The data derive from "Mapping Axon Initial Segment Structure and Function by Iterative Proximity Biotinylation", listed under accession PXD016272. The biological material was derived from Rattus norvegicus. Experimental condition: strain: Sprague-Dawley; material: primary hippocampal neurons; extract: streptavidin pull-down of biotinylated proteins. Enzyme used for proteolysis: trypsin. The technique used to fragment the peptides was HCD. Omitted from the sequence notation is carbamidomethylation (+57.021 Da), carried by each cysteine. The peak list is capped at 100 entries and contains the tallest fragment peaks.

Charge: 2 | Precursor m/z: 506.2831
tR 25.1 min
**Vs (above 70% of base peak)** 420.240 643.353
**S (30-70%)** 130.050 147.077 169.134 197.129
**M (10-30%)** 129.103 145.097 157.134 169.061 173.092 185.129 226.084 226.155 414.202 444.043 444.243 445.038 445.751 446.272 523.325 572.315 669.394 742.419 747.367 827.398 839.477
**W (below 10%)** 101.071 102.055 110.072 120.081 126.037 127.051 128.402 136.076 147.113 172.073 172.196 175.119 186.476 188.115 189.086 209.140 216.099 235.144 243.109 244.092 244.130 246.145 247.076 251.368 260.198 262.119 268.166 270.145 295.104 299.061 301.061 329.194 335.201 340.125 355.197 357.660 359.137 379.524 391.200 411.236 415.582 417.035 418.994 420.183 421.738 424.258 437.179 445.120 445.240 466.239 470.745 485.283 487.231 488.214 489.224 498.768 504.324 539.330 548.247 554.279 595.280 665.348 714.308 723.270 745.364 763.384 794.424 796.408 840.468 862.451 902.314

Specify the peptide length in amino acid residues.
The peptide is 10 residues long.

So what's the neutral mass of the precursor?
1010.552 Da, obtained as 2 × (m/z − 1.00728).

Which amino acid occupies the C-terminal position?
Arginine, written R.

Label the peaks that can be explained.
m/z 175.119: y1 +R
m/z 485.283: y4 +PNV
m/z 572.315: y5 +S
m/z 643.353: y6 +A
m/z 742.419: y7 +V
m/z 839.477: y8 +P
m/z 420.240: y8(2+)
m/z 173.092: b2 +TA
m/z 270.145: b3 +P
m/z 411.236: y8-H2O(2+)
m/z 145.097: a2
m/z 268.166: int(APV)
m/z 355.197: int(PVAS)

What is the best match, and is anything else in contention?
TAPVASPNVR (99%)

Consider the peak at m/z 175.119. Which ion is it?
You are looking at y1 at m/z 175.119, which corresponds to the last residue (R), charge 1+.

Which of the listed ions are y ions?
y1, y4, y5, y6, y7 and y8.